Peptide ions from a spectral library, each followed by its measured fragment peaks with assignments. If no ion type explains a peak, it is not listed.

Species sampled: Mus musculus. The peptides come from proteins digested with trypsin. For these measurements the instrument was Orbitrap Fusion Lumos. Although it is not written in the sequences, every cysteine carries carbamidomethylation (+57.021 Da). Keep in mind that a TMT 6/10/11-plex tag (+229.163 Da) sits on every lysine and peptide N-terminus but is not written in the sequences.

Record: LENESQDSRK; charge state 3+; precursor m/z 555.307
230.170 82.7 <cleaved tag>; 310.208 100.0 <y3++>; 315.260 10.3 <a1>; 343.255 16.2 <b1>
358.266 7.1 <y1-H2O>; 376.276 36.5 <y1>; 472.297 21.2 <b2>; 475.267 14.2 <y6++>
586.340 19.4 <b3>; 596.810 8.2 <y8++>; 602.381 11.7 <y3-NH3>; 619.409 6.4 <y3>
661.331 9.5 <y9++>; 687.387 12.7 <a4>; 715.382 20.6 <b4>; 717.409 11.2 <y4-NH3>
784.404 5.5 <b5-H2O>; 802.414 9.9 <b5>; 1045.499 31.4 <b7>
Confidence: very high

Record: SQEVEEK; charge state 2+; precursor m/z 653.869
230.171 100.0 <cleaved tag>; 289.208 11.8 <a1>; 317.203 28.9 <b1>; 376.277 41.6 <y1>
445.262 21.8 <b2>; 505.319 21.1 <y2>; 546.310 25.5 <a3>; 574.305 52.6 <b3>
634.363 28.0 <y3>; 644.863 11.8 <prec-H2O++>; 645.376 10.5 <a4>; 673.374 20.6 <b4>
733.431 23.4 <y4>; 802.416 28.8 <b5>; 862.479 8.3 <y5>; 903.462 8.0 <a6>
931.462 13.1 <b6>; 990.535 7.5 <y6>
Confidence: very high

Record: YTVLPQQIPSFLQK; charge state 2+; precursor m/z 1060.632
120.081 19.2 <immonium F>; 136.076 11.9 <immonium Y>; 226.119 17.7 <int PQ>; 230.171 100.0 <cleaved tag>
314.150 5.6 <int PSF-H2O>; 332.162 5.2 <int PSF>; 354.178 23.5 <int PQQ>; 365.239 12.7 <a1>
376.276 37.9 <y1>; 393.234 36.0 <b1>; 466.287 7.6 <a2>; 467.261 8.2 <int LPQQ>
476.271 5.1 <b2-H2O>; 494.282 61.0 <b2>; 504.335 13.1 <y2>; 565.356 17.1 <a3>
575.339 9.9 <b3-H2O>; 593.350 52.7 <b3>; 617.420 12.7 <y3>; 678.436 5.1 <a4>
706.434 35.9 <b4>; 851.517 5.1 <y5>; 931.548 4.7 <b6>; 948.572 32.4 <y6>
Confidence: very high